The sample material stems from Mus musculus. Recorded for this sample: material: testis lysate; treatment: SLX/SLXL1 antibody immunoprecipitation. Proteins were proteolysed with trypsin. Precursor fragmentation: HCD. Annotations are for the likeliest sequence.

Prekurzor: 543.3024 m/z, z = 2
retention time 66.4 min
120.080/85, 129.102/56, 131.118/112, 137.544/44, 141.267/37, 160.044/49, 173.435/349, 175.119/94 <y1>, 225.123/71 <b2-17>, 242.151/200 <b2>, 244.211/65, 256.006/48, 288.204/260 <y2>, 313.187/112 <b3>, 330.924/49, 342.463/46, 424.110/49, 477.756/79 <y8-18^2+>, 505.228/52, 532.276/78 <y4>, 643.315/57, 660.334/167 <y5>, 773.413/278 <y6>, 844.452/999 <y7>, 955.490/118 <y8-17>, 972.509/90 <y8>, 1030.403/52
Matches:
1) IQALQEDLR (99%)
Modifications: none
Formula: C46H80N14O16
Backbone bonds with an ion: 7 of 8
Protein: CDK5 regulatory subunit-associated protein 2 (Cdk5rap2, Q8K389)
Position in protein: 287-295
Neutral mass: 1084.590 Da